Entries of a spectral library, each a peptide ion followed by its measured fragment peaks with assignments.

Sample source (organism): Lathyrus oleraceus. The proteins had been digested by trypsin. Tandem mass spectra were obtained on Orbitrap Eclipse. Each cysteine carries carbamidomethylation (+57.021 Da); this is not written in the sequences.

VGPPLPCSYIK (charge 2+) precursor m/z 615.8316
86.096	1	immonium L/I
127.086	6	GP-CO internal
129.101	3	a(2)
130.085	2	y(1)-NH3
136.075	2	immonium Y
147.112	5	y(1)
155.081	4	GP internal
157.096	1	b(2)
183.148	4	PL-CO internal
211.143	2	PL internal
252.134	4	GPP internal
254.150	1	b(3)
260.196	2	y(2)
308.197	4	PPL internal
337.223	3	?
365.218	3	GPPL internal
384.191	2	y(6)^2
436.293	1	a(5)
464.287	3	b(5)
489.260	7	y(8)^2
490.177	1	?
508.186	4	PCSY internal
510.293	2	y(4)
537.786	100	y(9)^2
566.297	3	y(10)^2
593.276	1	?
621.271	3	PCSYI internal
652.313	2	y(5)-H2O
670.323	1	y(5)
718.325	2	PLPCSY internal
767.376	43	y(6)
797.366	1	?
815.375	6	?
831.406	2	?
880.459	7	y(7)
900.465	1	?
928.459	6	?
977.513	47	y(8)
1074.564	3	y(9)
1131.587	2	y(10)
Estimated confidence: 85%
Next best: VGPPIPCSYIK (confidence 15%)

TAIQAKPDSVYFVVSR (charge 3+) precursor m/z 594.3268
120.081	17	immonium F
129.102	24	?
136.076	50	immonium Y
145.097	41	a(2)
173.092	23	b(2)
175.119	11	y(1)
200.139	10	AK internal
219.150	7	?
235.145	8	?
242.151	16	IQ internal
262.151	11	y(2)
283.145	15	YF-CO internal
286.177	8	b(3)
311.140	8	YF internal
313.188	10	AIQ internal
361.220	40	y(3)
400.231	7	?
460.289	68	y(4)
485.273	8	b(5)
527.283	7	?
584.805	11	y(10)^2
607.358	100	y(5)
612.312	7	?
648.852	17	y(11)^2
677.357	7	?
684.371	9	y(12)^2
739.395	25	y(13)-H2O^2
739.888	30	y(13)-NH3^2
748.400	14	y(13)^2
770.421	93	y(6)
804.942	30	y(14)^2
839.462	10	?
869.488	7	y(7)
894.469	8	b(9)-H2O
912.479	16	b(9)
956.521	16	y(8)
1011.547	22	b(10)
1071.547	7	y(9)
1168.599	92	y(10)
1174.610	8	b(11)
Estimated confidence: 99%